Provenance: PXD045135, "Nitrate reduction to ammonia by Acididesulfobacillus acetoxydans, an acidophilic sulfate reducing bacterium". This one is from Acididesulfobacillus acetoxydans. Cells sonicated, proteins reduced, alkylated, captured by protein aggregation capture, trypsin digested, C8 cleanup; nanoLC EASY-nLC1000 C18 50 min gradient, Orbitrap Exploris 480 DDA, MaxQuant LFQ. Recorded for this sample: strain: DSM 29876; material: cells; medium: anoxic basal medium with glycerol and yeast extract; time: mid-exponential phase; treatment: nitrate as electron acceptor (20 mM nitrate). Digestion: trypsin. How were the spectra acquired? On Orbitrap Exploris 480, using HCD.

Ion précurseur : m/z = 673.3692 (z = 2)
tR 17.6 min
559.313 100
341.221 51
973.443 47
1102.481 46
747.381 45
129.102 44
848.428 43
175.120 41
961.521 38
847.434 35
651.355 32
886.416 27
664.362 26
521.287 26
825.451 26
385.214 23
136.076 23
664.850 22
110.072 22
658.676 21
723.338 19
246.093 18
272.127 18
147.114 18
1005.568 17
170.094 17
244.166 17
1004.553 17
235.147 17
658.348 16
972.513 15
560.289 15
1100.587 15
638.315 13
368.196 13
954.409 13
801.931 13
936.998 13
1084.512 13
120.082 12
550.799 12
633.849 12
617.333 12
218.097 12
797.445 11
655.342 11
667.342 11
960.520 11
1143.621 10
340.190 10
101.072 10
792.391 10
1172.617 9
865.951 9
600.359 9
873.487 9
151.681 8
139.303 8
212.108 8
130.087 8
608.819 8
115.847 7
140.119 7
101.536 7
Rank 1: LDRLTPEFQAR
Match confidence: 99%
Chemical formula: C59H96N18O18
Monoisotopic mass: 1344.7150 Da
Error: +6.6 ppm
Matched intensity: 37%
Protein match: Cof protein (DEACI_0321, A0A8S0WKY3)
Location: 160-170
Species: Acididesulfobacillus acetoxydans
Observed mass: 1344.724 Da
Residues whose order the peaks leave open: L1-D2, P6-E7
Peak labels: immonium Q at 101.07; immonium F at 120.08; y1 at 175.12; b6-NH3^2 at 340.19; b3-NH3 at 368.20; b3 at 385.21; y4 at 521.29; b9^2 at 550.80; y9^2 at 559.31; prec-H2O^2 at 664.36; prec-NH3^2 at 664.85; y6 at 747.38; b7 at 825.45; y7 at 848.43; y8 at 961.52; b8 at 972.51; b9 at 1100.59